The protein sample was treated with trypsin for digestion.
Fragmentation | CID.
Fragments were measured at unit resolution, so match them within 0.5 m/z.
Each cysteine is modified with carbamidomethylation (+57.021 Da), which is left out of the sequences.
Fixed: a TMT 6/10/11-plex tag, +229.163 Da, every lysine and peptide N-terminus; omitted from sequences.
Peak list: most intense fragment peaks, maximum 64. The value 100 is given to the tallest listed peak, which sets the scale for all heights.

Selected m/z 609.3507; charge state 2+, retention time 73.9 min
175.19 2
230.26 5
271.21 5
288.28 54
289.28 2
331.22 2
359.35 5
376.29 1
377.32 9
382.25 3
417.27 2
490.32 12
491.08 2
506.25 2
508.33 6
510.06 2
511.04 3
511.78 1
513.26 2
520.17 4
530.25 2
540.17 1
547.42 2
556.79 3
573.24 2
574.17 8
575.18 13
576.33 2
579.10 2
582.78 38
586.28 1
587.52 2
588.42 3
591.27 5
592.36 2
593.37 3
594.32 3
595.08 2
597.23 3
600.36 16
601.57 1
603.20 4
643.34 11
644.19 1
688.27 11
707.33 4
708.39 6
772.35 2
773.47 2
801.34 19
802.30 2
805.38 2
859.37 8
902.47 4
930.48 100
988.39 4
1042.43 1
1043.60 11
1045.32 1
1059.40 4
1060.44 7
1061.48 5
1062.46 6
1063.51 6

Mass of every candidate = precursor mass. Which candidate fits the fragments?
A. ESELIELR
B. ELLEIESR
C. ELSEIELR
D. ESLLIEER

ESELIELR (A).

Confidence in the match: near certain
Explained peaks: [(271.21, "y2-NH3"), (288.28, "y2"), (575.18, "b3"), (576.33, "b3 isotope"), (600.36, "parent-H2O^2"), (643.34, "y5"), (644.19, "y5 isotope"), (688.27, "b4"), (801.34, "b5"), (802.30, "b5 isotope"), (859.37, "y7"), (902.47, "a6"), (930.48, "b6"), (1043.60, "b7")]